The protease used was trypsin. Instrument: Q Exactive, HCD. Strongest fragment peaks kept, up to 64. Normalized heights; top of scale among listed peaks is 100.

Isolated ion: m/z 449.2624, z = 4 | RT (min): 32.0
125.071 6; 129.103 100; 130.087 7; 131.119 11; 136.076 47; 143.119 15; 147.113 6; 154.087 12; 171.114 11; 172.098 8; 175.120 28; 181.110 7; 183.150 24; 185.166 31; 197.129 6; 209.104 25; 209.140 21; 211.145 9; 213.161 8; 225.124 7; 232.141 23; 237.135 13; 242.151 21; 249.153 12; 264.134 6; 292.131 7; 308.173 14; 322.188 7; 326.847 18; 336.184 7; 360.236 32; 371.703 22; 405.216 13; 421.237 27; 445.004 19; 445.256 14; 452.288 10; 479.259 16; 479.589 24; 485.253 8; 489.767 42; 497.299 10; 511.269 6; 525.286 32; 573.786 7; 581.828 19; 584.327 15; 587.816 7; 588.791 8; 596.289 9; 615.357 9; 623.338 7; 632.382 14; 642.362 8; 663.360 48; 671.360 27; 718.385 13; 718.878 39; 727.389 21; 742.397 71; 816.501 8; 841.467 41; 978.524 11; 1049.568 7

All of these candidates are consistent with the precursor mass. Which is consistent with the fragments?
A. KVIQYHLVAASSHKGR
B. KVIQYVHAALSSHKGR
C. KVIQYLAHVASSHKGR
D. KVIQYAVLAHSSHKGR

C
Count of matched b and y ions: 15 for A, 13 for B, 22 for C and 13 for D.

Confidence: confident
Peak assignments: 175.12 (y1 +R), 232.14 (y2 +G), 360.24 (y3 +K), 497.30 (y4 +H), 249.15 (y4^2), 584.33 (y5 +S), 671.36 (y6 +S), 336.18 (y6^2), 742.40 (y7 +A), 371.70 (y7^2), 841.47 (y8 +V), 421.24 (y8^2), 978.52 (y9 +H), 489.77 (y9^2), 326.85 (y9^3), 1049.57 (y10 +A), 525.29 (y10^2), 581.83 (y11^2 +L), 663.36 (y12^2 +Y), 727.39 (y13^2 +Q), 632.38 (b5), 816.50 (b7 +LA), 718.39 (y13-18^2), 718.88 (y13-17^2), 211.15 (b2-17), 452.29 (b4-17), 615.36 (b5-17), 445.00 (precursor-17^4), 143.12 (int(VA-28)), 171.11 (int(VA)), 181.11 (int(AH-28)), 185.17 (int(VI-28)), 209.10 (int(AH)), 209.14 (int(HV-28)), 213.16 (int(VI)), 237.14 (int(HV)), 242.15 (int(IQ)), 264.13 (int(QY-28)), 292.13 (int(QY)), 308.17 (int(AHV)), 322.19 (int(LAH)), 405.22 (int(IQY)), 485.25 (int(YLAH)), 136.08 (imm(Y)), 445.26 (precursor-17^4 M+1)